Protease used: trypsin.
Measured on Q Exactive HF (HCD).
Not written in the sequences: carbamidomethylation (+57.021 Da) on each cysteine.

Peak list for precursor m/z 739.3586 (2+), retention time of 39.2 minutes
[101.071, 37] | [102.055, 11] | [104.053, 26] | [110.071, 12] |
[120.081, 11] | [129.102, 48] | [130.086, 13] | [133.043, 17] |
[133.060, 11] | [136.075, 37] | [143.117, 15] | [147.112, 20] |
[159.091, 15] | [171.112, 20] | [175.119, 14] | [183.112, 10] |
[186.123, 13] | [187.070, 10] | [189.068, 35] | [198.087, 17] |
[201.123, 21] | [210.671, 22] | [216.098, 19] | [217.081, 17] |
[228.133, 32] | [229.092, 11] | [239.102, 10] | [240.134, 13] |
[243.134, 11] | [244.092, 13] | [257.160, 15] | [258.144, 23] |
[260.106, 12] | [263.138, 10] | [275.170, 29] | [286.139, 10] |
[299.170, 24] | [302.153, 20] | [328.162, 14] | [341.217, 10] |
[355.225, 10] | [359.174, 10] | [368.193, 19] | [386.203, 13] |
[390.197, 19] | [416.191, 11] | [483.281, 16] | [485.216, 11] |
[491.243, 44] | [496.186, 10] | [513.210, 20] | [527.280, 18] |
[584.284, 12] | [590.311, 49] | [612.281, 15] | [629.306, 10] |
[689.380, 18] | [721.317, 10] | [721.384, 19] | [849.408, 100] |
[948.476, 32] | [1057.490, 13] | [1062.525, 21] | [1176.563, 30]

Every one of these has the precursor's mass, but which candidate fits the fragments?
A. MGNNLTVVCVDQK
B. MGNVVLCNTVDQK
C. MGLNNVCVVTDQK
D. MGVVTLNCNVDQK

Answer C: MGLNNVCVVTDQK. The b and y ion matches total 5 for A, 5 for B, 14 for C and 4 for D.

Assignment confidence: very strong
Identified fragments:
101.07  imm Q
104.05  imm M
129.10  y1-H2O
130.09  y1-NH3
133.04  imm C(cam)
143.12  internal GL-CO
147.11  y1
171.11  internal GL
183.11  internal VT-H2O
189.07  b2
201.12  internal VT
216.10  internal DQ-CO
217.08  internal TD
228.13  internal LN
229.09  internal NN
244.09  internal DQ
257.16  y2-H2O
258.14  y2-NH3
260.11  internal VC
275.17  y2
302.15  b3
328.16  internal NNV
359.17  internal VCV
390.20  y3
416.19  b4
491.24  y4
513.21  b5-NH3
590.31  y5
612.28  b6-NH3
629.31  b6
689.38  y6
849.41  y7
948.48  y8
1062.53  y9
1176.56  y10